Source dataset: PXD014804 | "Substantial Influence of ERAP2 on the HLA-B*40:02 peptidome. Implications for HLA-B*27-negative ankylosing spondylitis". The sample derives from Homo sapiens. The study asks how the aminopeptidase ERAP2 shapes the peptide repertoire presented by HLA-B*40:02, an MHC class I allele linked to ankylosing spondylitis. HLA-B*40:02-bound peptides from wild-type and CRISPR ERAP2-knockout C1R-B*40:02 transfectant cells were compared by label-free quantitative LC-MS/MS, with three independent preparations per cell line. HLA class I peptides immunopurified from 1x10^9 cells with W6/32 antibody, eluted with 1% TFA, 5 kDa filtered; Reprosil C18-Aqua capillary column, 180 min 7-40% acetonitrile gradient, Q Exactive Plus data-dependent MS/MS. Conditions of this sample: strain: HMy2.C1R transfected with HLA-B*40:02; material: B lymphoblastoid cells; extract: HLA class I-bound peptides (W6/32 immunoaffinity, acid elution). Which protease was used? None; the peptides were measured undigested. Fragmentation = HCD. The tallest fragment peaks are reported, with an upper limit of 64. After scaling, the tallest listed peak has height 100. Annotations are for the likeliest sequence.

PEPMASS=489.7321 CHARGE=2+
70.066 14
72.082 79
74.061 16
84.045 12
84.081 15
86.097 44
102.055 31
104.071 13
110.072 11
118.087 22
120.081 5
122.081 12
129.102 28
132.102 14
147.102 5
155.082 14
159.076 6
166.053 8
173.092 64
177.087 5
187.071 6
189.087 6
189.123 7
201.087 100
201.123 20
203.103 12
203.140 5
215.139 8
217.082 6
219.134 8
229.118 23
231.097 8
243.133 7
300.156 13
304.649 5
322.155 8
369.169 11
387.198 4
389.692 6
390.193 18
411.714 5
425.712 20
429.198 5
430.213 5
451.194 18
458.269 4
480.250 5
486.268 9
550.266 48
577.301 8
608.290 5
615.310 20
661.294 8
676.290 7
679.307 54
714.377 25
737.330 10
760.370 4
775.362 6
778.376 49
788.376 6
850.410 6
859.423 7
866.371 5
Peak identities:
- 166.053: y1+ +M(ox)
- 322.155: y2+ +R
- 451.194: y3+ +E
- 550.266: y4+ +V
- 679.307: y5+ +E
- 778.376: y6+ +V
- 389.692: y6++
- 201.087: b2+ +AE
- 300.156: b3+ +V
- 429.198: b4+ +E
- 387.198: y3-CH4SO+
- 486.268: y4-CH4SO+
- 615.310: y5-CH4SO+
- 661.294: y5-H2O+
- 714.377: y6-CH4SO+
- 760.370: y6-H2O+
- 173.092: a2+
- 201.123: int(EV-CO)
- 229.118: int(EV)
- 72.082: V immonium
- 84.045: E-H2O immonium
- 102.055: E immonium
Suggested sequence: AEVEVERM(ox) [high]
Molecular formula: C39H67N11O16S
Precursor mass error: +0.9 ppm
Intensity explained: 59%
Bonds covered: 6 of 7
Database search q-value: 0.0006
Order not shown by the fragments: A1-E2